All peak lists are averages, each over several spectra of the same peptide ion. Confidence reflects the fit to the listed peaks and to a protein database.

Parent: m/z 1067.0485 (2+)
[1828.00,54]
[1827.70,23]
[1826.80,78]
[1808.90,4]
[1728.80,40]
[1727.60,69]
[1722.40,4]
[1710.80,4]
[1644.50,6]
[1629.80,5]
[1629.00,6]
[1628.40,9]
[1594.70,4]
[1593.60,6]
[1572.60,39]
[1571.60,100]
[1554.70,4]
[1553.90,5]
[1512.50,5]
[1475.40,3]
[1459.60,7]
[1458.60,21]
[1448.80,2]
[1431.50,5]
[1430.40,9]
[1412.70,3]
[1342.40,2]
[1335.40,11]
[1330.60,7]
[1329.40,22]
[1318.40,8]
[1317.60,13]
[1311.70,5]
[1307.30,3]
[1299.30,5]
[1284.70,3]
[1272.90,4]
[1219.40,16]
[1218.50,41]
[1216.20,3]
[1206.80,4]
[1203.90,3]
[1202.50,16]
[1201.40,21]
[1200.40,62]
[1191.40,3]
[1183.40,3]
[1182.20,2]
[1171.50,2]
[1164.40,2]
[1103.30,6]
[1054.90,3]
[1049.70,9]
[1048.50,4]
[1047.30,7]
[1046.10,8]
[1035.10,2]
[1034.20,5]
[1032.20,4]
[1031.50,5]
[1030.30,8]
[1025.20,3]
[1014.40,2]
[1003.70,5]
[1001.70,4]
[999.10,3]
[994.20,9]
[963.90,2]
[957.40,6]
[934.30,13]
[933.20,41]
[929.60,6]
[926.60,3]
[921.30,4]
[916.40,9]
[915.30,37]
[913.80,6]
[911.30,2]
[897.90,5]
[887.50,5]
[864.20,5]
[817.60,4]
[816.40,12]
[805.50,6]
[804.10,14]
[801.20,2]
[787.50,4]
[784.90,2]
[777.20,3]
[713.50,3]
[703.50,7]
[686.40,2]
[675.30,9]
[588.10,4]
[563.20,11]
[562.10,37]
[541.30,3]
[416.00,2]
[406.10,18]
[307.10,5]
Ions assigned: 307.10 [y2] | 406.10 [y3] | 562.10 [y5] | 563.20 [y5 isotope] | 675.30 [y6] | 804.10 [y7] | 816.40 [b7] | 817.60 [b7 isotope] | 915.30 [b8] | 916.40 [b8 isotope] | 933.20 [y8] | 934.30 [y8 isotope] | 1030.30 [b9] | 1031.50 [b9 isotope] | 1046.10 [y9] | 1103.30 [y10] | 1183.40 [b11-NH3] | 1200.40 [b11] | 1201.40 [b11 isotope] | 1218.50 [y11] | 1219.40 [y11 isotope] | 1299.30 [y12-H2O] | 1317.60 [y12] | 1318.40 [y12 isotope] | 1329.40 [b12] | 1330.60 [b12 isotope] | 1430.40 [y13] | 1431.50 [y13 isotope] | 1458.60 [b13] | 1459.60 [b13 isotope] | 1571.60 [b14] | 1572.60 [b14 isotope] | 1593.60 [y14] | 1594.70 [y14 isotope] | 1628.40 [b15] | 1710.80 [b16-NH3] | 1727.60 [b16] | 1808.90 [b17-H2O] | 1826.80 [b17] | 1827.70 [b17 isotope]
Rank 1: IAQVQYLVDGLEEIGVVC[Carbamidomethyl]Q
Confidence in the match: confident
Mods: carbamidomethylation on C18 | Molecular formula: C94H153N23O31S | Theoretical neutral mass: 2132.0824 Da | Explained intensity: 70% | Bonds covered: 13 of 18 | Taxon: Escherichia coli | Order not shown by the fragments: I1-Q5, C18-Q19

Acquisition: In terms of species, the sample is from Escherichia coli. The method of fragmentation was CID. Fragment m/z values are accurate only to about 0.5.